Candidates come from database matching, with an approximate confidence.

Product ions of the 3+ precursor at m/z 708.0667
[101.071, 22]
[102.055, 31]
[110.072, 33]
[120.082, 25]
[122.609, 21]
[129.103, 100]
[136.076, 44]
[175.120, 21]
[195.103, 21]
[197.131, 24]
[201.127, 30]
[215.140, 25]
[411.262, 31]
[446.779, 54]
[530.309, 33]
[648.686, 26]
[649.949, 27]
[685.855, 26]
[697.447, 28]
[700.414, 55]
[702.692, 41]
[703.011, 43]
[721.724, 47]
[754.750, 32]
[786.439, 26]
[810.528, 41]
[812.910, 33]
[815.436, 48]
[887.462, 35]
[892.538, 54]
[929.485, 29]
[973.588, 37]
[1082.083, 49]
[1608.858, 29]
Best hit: NQRPLVLAISTNDGLGLNAR, 90%
Mods: none
Precursor error: +6.0 ppm
Backbone bonds with an ion: 7 of 19
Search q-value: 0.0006
Protein: Dipicolinic acid synthetase, subunit B (DEACI_0974, A0A8S0VY25)
Residues: 120-139
Marked peaks:
mz,ion
101.071,immonium Q
175.120,y1
411.262,b7^2
446.779,b8^2
530.309,y5
700.414,y7
815.436,y8
892.538,b8
929.485,y9

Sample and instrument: Sampled organism(s): Acididesulfobacillus acetoxydans. The sample: strain: DSM 29876; material: cells; medium: anoxic basal medium with glycerol and yeast extract; time: mid-exponential phase; treatment: sulfate as electron acceptor (20 mM sulfate). For digestion, trypsin was used. MS2 spectra: HCD, acquired on Orbitrap Exploris 480.